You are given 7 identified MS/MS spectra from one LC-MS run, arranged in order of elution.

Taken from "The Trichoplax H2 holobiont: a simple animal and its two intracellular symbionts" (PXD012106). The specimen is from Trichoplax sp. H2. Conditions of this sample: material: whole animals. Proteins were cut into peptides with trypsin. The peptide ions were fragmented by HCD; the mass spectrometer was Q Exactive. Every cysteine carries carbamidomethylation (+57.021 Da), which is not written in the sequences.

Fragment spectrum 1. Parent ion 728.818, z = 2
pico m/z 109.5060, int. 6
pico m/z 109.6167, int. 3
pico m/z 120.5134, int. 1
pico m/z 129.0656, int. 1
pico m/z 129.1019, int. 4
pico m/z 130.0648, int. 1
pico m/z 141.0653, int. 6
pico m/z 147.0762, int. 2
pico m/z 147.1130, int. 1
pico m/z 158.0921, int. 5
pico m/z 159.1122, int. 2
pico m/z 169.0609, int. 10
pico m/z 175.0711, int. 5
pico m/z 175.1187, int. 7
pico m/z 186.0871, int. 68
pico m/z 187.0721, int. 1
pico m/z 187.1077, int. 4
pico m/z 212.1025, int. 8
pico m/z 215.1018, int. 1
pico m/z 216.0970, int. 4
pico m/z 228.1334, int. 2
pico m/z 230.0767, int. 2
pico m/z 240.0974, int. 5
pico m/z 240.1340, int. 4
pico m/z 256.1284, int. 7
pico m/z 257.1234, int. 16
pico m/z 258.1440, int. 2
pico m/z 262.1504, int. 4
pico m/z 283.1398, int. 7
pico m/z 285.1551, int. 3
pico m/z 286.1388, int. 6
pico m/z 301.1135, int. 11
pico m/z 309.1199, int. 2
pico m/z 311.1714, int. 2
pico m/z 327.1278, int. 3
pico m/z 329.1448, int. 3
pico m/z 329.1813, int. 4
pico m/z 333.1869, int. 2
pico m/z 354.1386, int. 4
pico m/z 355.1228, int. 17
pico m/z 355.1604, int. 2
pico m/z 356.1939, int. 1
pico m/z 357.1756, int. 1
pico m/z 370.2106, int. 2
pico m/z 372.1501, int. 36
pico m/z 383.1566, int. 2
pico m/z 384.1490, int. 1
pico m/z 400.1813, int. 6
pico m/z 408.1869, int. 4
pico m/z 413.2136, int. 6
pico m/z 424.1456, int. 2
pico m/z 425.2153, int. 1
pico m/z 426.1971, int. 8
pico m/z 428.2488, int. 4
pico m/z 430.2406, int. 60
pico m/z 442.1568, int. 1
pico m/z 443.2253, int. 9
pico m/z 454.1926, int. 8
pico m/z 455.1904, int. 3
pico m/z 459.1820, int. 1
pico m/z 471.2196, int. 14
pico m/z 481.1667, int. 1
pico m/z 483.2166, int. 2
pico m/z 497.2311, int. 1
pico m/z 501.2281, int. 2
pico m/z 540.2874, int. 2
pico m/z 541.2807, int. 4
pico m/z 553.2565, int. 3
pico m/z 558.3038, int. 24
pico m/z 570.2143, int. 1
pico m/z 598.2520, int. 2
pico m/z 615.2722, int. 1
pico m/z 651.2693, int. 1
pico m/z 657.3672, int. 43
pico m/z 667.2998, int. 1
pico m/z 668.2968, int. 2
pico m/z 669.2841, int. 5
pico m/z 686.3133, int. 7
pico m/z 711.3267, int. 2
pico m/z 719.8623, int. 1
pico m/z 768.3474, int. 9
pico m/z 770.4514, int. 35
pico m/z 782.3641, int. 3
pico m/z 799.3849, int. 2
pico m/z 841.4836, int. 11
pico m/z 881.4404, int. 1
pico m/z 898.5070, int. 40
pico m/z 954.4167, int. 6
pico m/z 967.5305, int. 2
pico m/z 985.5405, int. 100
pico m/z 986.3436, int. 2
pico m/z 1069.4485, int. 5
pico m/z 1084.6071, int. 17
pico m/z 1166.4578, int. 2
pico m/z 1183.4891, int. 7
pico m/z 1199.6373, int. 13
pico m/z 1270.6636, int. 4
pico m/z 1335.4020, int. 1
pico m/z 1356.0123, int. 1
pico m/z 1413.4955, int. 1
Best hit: SSVNDWTNNYEK
Reliability: probable
PTMs: none; Calculated monoisotopic mass: 1455.6266 Da; Bonds covered: 8 of 11; From protein: V-type proton ATPase subunit C (TRIADDRAFT_19844, B3RKI5); Neutral mass: 1455.621 Da
Annotation:
y1-18 129.1019
a2 147.0762
y1 147.1130
b2 175.0711
b3-18 256.1284
y2-18 258.1440
y4 553.2565
y5 667.2998
y6 768.3474
y7 954.4167
y8 1069.4485
y9-17 1166.4578
y9 1183.4891
Another precursor seems to contribute: ANADVSGAIVQPASR/2 at m/z 728.38, with y1 175.1187, b2 186.0871, b3 257.1234, y2 262.1504, y3 333.1869, b4 372.1501, y4 430.2406, b5 471.2196, b7 615.2722, y6 657.3672, b9 799.3849, y8 841.4836, y9 898.5070, y10 985.5405, y11 1084.6071, y13 1270.6636

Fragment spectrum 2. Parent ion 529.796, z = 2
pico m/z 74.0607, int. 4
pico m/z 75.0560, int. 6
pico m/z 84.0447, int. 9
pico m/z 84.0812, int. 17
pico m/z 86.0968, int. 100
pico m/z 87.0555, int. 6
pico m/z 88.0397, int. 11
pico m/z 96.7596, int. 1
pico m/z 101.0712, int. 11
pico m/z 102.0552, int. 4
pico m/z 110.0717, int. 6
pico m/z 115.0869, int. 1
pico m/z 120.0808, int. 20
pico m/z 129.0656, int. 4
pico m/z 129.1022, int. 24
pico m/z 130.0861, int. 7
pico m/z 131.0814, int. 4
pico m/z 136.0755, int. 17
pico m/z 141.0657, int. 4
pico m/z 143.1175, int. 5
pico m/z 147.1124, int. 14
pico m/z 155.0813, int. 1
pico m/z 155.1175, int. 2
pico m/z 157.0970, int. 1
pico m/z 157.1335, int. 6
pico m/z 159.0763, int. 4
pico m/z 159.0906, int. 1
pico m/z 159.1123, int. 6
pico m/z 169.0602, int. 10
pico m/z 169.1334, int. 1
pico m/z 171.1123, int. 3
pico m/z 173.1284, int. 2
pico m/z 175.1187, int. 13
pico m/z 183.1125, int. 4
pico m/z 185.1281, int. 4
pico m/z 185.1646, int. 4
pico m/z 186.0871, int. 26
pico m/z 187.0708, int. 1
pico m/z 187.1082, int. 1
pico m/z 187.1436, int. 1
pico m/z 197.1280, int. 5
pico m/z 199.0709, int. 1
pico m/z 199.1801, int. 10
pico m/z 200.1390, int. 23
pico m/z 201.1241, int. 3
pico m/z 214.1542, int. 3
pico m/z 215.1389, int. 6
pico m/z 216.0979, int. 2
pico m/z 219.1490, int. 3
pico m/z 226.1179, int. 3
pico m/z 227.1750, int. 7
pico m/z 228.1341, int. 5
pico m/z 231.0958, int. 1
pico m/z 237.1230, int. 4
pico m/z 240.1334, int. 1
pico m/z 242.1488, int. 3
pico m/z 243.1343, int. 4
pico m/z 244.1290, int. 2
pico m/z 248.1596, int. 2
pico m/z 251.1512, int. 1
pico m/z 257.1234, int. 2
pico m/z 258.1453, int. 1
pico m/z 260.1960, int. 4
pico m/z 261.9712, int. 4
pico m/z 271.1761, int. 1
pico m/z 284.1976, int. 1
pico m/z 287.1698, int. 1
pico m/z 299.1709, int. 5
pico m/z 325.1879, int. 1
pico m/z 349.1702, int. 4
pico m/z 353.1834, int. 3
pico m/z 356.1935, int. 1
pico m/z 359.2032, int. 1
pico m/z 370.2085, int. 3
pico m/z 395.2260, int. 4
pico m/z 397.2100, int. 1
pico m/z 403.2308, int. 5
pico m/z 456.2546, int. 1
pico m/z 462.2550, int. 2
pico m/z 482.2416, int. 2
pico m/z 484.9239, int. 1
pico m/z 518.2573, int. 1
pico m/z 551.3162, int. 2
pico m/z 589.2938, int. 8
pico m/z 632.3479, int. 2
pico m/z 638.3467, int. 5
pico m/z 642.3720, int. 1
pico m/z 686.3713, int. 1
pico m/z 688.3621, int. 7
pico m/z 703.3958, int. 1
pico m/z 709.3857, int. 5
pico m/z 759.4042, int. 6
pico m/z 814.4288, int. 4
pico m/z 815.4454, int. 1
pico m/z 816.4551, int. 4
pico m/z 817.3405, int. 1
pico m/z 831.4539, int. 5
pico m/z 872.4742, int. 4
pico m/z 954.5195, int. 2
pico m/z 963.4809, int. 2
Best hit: NIQQLISDK
Reliability: secure
PTMs: none; Calculated monoisotopic mass: 1057.5768 Da; Bonds covered: 5 of 8; From protein: Epidermal growth factor receptor substrate 15-like 1 (TRIADDRAFT_58856, B3S3V2); Neutral mass: 1057.577 Da
Annotation:
imm. Q-17 84.0447
imm. K-17 84.0812
imm. L/I 86.0968
a1 87.0555
imm. D 88.0397
imm. Q 101.0712
y1-18 129.1022
y1-17 130.0861
y1 147.1124
a2 200.1390
b2 228.1341
y2-18 244.1290
y3 349.1702
b3 356.1935
internal IQQ 370.2085
y4 462.2550
y6-17 686.3713
y6 703.3958
y7-17 814.4288
y7 831.4539
Another precursor seems to contribute: ANKTEYGLASGVFTK/3 at m/z 529.28, with b2 186.0871, y2 248.1596, y3 395.2260, y5 551.3162, y6 638.3467, y7 709.3857

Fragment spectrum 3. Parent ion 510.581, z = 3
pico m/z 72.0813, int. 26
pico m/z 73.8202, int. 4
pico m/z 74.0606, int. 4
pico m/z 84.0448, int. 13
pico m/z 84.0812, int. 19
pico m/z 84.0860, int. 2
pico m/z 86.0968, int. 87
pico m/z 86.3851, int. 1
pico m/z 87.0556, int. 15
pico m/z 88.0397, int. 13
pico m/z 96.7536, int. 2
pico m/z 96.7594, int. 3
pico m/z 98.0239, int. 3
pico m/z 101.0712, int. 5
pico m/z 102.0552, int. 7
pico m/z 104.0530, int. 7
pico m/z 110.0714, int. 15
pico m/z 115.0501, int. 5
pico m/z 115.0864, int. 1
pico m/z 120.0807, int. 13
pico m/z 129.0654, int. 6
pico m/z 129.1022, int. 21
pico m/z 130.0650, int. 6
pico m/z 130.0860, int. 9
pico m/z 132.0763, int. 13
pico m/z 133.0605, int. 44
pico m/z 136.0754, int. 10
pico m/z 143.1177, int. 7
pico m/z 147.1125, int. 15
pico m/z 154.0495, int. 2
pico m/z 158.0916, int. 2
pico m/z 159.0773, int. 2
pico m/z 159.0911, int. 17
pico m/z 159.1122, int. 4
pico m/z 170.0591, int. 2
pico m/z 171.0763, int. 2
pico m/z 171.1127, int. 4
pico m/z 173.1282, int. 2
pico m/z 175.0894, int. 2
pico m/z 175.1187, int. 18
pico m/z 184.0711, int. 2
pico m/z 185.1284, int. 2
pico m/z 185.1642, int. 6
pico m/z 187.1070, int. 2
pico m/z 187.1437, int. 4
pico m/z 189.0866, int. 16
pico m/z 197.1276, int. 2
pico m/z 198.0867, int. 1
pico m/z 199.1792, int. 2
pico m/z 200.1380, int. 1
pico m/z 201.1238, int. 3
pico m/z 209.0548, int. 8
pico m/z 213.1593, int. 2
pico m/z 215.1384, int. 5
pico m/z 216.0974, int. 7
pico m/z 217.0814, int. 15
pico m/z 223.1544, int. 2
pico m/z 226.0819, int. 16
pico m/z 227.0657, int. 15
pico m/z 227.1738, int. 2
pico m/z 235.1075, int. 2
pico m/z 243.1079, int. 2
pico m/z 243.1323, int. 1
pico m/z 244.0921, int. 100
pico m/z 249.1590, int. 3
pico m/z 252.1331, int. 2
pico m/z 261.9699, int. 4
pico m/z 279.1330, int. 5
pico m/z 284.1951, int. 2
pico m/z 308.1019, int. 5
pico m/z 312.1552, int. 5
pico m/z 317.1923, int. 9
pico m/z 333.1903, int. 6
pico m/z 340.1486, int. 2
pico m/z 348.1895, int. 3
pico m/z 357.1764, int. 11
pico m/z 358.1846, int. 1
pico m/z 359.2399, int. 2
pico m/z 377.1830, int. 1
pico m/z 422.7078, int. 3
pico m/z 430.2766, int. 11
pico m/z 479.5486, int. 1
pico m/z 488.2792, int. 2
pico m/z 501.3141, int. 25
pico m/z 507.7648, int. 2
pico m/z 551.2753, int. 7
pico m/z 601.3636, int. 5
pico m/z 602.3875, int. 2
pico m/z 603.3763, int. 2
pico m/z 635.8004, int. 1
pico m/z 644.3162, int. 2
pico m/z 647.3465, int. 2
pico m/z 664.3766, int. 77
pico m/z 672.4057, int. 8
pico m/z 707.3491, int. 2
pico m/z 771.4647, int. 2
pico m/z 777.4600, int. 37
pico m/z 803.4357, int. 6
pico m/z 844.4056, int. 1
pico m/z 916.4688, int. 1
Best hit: NQWSVAHCTIWK
Reliability: secure
PTMs: only the fixed ones; Calculated monoisotopic mass: 1528.7245 Da; Bonds covered: 7 of 11; From protein: Methyltransferase type 11 domain-containing protein (TRIADDRAFT_57054, B3S0H9); Neutral mass: 1528.721 Da
Annotation:
imm. V 72.0813
y1^2 74.0606
imm. Q-17 84.0448
imm. K-17 84.0812
imm. L/I 86.0968
a1 87.0556
imm. Q 101.0712
imm. H 110.0714
y1-18 129.1022
y1-17 130.0860
y1 147.1125
imm. W 159.0911
b2-17 226.0819
b2 243.1079
y2 333.1903
y6^2 422.7078
y8^2 507.7648
y9^2 551.2753
y10-17^2 635.8004
y10^2 644.3162
y5 707.3491
y6 844.4056
Another precursor seems to contribute: DQIYALAAR/2 at m/z 510.78, with y1 175.1187, b2 244.0921, y3 317.1923, b3 357.1764, y4 430.2766, y5 501.3141, y6 664.3766, y7 777.4600

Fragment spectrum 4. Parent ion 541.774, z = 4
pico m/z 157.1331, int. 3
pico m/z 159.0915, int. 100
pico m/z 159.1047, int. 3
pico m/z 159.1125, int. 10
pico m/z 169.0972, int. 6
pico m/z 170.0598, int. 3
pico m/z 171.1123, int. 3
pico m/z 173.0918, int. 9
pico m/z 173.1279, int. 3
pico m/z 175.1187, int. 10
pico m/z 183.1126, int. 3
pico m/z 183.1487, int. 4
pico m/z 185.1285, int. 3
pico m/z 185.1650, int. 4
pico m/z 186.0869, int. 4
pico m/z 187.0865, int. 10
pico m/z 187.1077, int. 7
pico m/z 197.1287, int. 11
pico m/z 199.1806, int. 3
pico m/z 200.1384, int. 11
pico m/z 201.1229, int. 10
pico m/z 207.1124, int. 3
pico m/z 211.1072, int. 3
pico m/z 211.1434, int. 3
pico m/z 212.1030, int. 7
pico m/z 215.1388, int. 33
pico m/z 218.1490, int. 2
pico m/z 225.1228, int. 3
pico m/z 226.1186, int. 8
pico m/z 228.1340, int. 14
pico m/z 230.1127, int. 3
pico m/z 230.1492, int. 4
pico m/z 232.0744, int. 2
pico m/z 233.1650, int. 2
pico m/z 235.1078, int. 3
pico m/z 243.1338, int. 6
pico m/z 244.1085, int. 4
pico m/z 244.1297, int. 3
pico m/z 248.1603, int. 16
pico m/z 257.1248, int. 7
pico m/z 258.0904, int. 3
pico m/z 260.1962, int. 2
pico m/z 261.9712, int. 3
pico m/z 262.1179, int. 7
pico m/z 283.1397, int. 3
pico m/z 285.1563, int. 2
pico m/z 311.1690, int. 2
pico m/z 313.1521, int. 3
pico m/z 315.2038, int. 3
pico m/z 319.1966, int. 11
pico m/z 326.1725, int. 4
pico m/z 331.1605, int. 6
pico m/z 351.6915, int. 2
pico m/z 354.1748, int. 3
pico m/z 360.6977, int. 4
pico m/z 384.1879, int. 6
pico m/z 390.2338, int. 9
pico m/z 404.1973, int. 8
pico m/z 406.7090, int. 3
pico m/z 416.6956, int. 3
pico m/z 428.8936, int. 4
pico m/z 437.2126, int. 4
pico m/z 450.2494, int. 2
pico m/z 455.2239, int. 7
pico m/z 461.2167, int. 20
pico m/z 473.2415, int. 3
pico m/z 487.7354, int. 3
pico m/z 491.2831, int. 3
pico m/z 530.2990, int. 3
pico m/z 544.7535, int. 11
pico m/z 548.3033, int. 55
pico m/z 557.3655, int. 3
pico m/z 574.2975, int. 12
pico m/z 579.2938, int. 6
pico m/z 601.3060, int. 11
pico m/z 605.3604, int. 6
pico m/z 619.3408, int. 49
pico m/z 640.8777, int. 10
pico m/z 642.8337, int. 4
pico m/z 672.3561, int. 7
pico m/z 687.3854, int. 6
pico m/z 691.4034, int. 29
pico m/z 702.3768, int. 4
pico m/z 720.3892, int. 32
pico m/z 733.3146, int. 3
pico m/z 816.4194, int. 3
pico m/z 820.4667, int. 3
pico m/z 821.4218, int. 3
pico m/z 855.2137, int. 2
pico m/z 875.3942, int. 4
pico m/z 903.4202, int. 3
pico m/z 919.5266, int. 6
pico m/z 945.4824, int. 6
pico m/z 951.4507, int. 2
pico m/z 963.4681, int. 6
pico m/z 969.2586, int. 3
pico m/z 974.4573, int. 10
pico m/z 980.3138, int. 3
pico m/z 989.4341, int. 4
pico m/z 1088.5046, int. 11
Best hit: VSDKIECAANLGWTAGTAATK
Reliability: secure
PTMs: only the fixed ones; Calculated monoisotopic mass: 2163.0630 Da; Bonds covered: 13 of 20; From protein: Voltage-dependent anion-selective channel protein 2 (TRIADDRAFT_38158, B3S657); Neutral mass: 2163.067 Da
Annotation:
imm. W 159.0915
a2 159.1125
b2-18 169.0972
internal LG 171.1123
internal TA 173.0918
internal AN 186.0869
b2 187.1077
internal NL-28 200.1384
internal TAG-18 212.1030
internal IE-28 215.1388
internal IE-18 225.1228
internal NL 228.1340
internal TAG 230.1127
y2-18 230.1492
internal CA 232.0744
internal IE 243.1338
internal GW 244.1085
internal DK 244.1297
y2 248.1603
internal AAN 257.1248
internal NLG 285.1563
internal SDK-18 313.1521
y3 319.1966
internal SDK 331.1605
y8-18^2 351.6915
y8^2 360.6977
y4 390.2338
b7^2 416.6956
y10-18^2 473.2415
b9^2 487.7354
y5 491.2831
y6-18 530.2990
b10^2 544.7535
y6 548.3033
y7 619.3408
b6 672.3561
y8-18 702.3768
y8 720.3892
b8 903.4202
y10-18 945.4824
b9 974.4573
b10 1088.5046

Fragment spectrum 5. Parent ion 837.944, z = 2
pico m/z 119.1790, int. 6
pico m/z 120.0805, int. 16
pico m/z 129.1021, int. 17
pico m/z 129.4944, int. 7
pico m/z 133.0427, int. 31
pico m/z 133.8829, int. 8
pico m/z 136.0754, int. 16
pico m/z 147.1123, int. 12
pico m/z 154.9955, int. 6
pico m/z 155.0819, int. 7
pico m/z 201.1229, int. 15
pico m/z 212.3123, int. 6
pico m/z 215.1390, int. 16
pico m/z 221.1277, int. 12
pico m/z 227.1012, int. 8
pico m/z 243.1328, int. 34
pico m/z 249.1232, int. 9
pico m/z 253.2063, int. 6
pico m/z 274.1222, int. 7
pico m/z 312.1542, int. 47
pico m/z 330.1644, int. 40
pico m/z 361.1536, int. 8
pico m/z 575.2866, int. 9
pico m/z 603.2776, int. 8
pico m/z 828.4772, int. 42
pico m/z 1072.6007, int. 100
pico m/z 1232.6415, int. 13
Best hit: LESLCPFPTQLIEK
Reliability: probable
PTMs: only the fixed ones; Calculated monoisotopic mass: 1673.8698 Da; Bonds covered: 5 of 13; From protein: Transketolase-like pyrimidine-binding domain-containing protein (TRIADDRAFT_19360, B3RJT4); Neutral mass: 1673.873 Da
Annotation:
imm. F 120.0805
y1-18 129.1021
imm. C(cam) 133.0427
y1 147.1123
internal SL 201.1229
a2 215.1390
b2 243.1328
internal LC 274.1222
b3-18 312.1542
b3 330.1644
internal SLC 361.1536
a5 575.2866
b5 603.2776
y7 828.4772
y9 1072.6007

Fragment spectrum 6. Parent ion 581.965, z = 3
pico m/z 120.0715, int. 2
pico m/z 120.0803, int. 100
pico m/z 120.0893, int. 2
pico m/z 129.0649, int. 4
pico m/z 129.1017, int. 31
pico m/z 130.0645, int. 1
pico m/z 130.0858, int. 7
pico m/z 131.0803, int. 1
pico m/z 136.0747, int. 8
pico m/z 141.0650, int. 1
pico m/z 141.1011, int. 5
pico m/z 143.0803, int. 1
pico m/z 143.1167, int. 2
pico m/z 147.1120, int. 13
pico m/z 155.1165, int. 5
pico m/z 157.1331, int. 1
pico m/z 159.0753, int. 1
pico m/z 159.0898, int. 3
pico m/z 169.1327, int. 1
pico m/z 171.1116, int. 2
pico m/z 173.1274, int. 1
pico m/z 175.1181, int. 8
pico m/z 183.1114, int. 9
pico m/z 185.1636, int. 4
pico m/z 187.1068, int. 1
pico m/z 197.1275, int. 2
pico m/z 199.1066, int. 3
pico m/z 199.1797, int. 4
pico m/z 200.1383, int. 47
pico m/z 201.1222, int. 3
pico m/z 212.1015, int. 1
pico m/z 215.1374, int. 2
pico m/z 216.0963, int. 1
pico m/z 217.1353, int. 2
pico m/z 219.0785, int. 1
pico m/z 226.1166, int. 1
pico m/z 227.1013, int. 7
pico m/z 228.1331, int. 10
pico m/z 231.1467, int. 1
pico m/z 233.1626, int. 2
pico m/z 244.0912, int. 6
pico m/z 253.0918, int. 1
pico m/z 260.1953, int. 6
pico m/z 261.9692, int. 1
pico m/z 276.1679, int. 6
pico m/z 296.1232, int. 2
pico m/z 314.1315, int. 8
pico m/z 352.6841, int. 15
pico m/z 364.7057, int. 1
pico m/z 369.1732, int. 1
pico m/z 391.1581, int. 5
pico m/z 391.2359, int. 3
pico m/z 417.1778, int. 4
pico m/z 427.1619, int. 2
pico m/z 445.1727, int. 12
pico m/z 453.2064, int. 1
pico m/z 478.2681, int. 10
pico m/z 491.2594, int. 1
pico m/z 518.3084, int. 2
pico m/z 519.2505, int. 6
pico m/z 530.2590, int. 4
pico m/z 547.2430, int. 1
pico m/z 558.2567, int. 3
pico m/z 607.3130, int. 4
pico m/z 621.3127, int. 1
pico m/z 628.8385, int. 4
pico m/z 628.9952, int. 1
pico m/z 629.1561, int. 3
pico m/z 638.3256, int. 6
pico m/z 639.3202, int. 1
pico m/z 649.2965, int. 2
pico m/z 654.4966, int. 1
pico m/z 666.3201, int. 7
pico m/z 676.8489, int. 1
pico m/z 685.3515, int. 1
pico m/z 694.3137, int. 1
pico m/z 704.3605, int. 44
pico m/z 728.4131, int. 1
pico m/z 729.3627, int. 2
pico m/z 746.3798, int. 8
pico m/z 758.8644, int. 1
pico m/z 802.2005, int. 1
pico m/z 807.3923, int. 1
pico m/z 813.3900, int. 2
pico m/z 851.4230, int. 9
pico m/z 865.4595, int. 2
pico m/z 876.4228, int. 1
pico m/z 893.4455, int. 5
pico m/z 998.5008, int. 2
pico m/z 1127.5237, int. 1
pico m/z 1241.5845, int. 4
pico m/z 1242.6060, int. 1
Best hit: NIFKNEFFPESMIK
Reliability: secure
PTMs: none; Calculated monoisotopic mass: 1742.8702 Da; Bonds covered: 11 of 13; From protein: Aspartate aminotransferase (TRIADDRAFT_51058, B3SB31); Neutral mass: 1742.873 Da
Annotation:
imm. F 120.0803
y1-18 129.1017
y1-17 130.0858
y1 147.1120
internal PE-28 199.1066
a2 200.1383
internal NE-28 216.0963
internal SM 219.0785
internal PE 227.1013
b2 228.1331
internal NE 244.0912
y2 260.1953
internal FK 276.1679
internal PES-18 296.1232
internal PES 314.1315
y6^2 352.6841
internal NEF 391.1581
y3 391.2359
internal PESM 445.1727
y4 478.2681
internal FKNE 519.2505
internal PESMI 558.2567
y5 607.3130
y6 704.3605
b6-17 729.3627
b6 746.3798
y12^2 758.8644
y7 851.4230
b7-17 876.4228
b7 893.4455
y8 998.5008
y9 1127.5237
y10 1241.5845

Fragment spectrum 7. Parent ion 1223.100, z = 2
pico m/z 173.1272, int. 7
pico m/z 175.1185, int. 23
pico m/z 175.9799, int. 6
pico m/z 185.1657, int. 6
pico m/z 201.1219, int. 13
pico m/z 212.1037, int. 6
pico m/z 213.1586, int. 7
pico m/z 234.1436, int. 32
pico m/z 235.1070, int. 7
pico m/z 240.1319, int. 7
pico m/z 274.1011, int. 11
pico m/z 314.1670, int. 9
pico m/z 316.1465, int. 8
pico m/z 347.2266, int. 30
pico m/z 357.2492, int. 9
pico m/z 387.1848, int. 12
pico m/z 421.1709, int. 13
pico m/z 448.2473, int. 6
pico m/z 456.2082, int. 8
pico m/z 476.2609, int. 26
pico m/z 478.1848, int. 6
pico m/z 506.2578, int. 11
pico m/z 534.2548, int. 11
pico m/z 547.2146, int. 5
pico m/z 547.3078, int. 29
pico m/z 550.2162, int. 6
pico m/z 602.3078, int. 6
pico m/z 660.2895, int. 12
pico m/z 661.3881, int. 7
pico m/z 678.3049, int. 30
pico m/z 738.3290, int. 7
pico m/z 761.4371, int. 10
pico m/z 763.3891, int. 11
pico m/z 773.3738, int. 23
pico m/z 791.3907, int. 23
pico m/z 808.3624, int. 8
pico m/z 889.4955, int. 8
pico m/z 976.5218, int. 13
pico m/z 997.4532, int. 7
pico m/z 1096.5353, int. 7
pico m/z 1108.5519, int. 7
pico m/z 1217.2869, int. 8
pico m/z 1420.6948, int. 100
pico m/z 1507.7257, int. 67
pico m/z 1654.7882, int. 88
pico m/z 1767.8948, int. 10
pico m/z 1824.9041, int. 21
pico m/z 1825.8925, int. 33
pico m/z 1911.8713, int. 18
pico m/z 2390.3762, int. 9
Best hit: LSDAFSGIFSPSEMSQTLAEISK
Reliability: secure
PTMs: none; Calculated monoisotopic mass: 2444.1781 Da; Bonds covered: 15 of 22; From protein: Mitochondrial import inner membrane translocase subunit TIM44 (TRIADDRAFT_54556, B3RSD1); Neutral mass: 2444.185 Da
Annotation:
a2 173.1272
b2 201.1219
y2 234.1436
internal FS 235.1070
internal SDA 274.1011
internal LAE 314.1670
b3 316.1465
y3 347.2266
b4 387.1848
internal SDAF 421.1709
a5 506.2578
b5 534.2548
y5 547.3078
b7-18 660.2895
b7 678.3049
y7 761.4371
b8-18 773.3738
b8 791.3907
y8 889.4955
y9 976.5218
y13 1420.6948
y14 1507.7257
y15 1654.7882
y16 1767.8948
y17 1824.9041
y17 isotope 1825.8925